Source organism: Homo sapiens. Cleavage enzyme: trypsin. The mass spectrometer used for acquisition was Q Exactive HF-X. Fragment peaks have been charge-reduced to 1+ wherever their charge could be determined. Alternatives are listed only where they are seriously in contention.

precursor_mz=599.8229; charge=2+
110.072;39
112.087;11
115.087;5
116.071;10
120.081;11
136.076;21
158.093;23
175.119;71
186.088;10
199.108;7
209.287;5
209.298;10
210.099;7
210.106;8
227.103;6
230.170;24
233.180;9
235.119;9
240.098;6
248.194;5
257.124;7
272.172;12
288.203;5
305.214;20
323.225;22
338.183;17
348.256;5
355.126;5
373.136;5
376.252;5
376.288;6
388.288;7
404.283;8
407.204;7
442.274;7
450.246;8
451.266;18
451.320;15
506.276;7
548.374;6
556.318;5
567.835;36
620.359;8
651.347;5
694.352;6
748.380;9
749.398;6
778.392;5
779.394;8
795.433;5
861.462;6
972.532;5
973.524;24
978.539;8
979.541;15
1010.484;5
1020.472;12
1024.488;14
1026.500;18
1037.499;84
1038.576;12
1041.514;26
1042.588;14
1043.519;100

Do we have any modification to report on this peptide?
Yes. On the peptide: a TMTpro tag on the N-terminus.

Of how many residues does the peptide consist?
7 amino acid residues.

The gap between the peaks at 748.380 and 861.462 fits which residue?
The step is 113.082; leucine or isoleucine (L/I) has residue mass 113.084 and matches it.

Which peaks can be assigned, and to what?
175.119: y1 +R | 338.183: y2 +Y | 451.266: y3 +L | 694.352: y5 +QD | 376.252: b1 +[TMTpro]-A | 748.380: b4 +EQD | 861.462: b5 +L | 158.093: y1-NH3 | 348.256: a1 | 112.087: R-NH3 immonium | 136.076: Y immonium | 305.214: whole tag

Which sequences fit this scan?
[TMTpro]-AEQDLYR
ID confidence: fairly high

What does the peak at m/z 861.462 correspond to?
Ion b5 is the peak at m/z 861.462: the first 5 residues (AEQDL), charge 1+.